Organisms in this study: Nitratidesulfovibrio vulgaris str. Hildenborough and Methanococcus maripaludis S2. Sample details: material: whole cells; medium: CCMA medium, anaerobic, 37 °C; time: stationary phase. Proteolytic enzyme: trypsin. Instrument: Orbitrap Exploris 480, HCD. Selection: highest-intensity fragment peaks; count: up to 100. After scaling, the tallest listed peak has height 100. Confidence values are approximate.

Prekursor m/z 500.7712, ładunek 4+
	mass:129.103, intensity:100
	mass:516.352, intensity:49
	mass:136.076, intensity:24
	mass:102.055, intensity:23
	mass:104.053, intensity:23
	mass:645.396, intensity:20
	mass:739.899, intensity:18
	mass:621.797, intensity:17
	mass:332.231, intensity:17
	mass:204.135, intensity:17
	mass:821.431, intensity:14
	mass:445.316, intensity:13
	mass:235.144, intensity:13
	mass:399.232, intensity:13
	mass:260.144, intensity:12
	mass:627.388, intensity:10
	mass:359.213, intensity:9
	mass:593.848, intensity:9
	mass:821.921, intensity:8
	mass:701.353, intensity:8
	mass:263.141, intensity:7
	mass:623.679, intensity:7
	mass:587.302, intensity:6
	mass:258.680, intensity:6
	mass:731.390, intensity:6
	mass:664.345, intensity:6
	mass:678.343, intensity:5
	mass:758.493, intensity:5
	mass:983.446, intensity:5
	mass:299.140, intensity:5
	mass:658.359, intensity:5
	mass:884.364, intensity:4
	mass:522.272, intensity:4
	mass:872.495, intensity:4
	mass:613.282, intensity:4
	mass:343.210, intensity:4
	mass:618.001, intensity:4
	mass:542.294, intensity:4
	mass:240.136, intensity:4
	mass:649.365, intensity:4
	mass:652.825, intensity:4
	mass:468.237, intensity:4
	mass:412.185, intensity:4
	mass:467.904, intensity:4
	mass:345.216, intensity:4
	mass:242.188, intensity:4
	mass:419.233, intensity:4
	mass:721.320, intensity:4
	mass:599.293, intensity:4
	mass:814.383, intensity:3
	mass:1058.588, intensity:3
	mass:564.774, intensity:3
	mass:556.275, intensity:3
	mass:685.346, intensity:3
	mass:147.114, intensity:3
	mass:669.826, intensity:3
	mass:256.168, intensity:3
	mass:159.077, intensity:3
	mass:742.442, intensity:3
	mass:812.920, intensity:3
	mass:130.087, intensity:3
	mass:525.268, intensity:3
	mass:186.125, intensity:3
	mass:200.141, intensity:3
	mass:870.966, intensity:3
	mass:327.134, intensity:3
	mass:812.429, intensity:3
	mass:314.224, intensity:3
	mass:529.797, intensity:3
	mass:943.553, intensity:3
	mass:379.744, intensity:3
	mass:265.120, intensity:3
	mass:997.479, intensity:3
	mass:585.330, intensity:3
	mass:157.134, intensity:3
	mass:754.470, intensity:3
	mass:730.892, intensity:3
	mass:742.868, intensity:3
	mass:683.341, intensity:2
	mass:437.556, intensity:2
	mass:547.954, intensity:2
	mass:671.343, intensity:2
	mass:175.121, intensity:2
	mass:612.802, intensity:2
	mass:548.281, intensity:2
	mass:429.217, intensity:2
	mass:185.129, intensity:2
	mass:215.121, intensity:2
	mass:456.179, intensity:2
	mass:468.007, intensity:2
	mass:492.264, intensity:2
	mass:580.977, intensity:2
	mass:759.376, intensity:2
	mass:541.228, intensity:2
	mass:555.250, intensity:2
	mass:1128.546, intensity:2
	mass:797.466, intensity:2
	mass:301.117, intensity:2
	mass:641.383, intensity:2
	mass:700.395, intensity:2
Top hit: MKVYYEKDANLEALKGK - confident
Mass error: +5.4 ppm; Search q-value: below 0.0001; From protein: Ketol-acid reductoisomerase (NADP(+)) (ilvC, Q72CA6); Observed mass: 1999.056 Da; Stretches of unproven order: none
Fragment ions: immonium E = 102.055 | immonium M = 104.053 | y1-H2O+ = 129.103 | y1-NH3+ = 130.087 | immonium Y = 136.076 | y1+ = 147.114 | internal-AL-CO = 157.134 | internal-AL = 185.129 | y2-H2O+ = 186.125 | y2+ = 204.135 | internal-VY-CO = 235.144 | internal-LK = 242.188 | y5++ = 258.680 | b2+ = 260.144 | internal-VY = 263.141 | internal-YY-CO = 299.140 | internal-DAN = 301.117 | internal-YY = 327.134 | y3+ = 332.231 | b3+ = 359.213 | y7++ = 379.744 | y4+ = 445.316 | internal-YYE = 456.179 | y16++++ = 468.007 | y5+ = 516.352 | b4+ = 522.272 | y10++ = 529.797 | y14+++ = 547.954 | internal-VYYE = 555.250 | b9++ = 564.774 | y15+++ = 580.977 | y11-NH3++ = 585.330 | y11++ = 593.848 | b10-NH3++ = 613.282 | b10++ = 621.797 | y16+++ = 623.679 | y6-H2O+ = 627.388 | y6+ = 645.396 | y12-H2O++ = 649.365 | b11-NH3++ = 669.826 | b11++ = 678.343 | b5+ = 685.346 | y13-H2O++ = 730.892 | y13-NH3++ = 731.390 | y13++ = 739.899 | b12++ = 742.868 | y14-H2O++ = 812.429 | y14-NH3++ = 812.920 | b6+ = 814.383 | y14++ = 821.431 | y15++ = 870.966 | y9+ = 943.553 | y10+ = 1058.588 | b9+ = 1128.546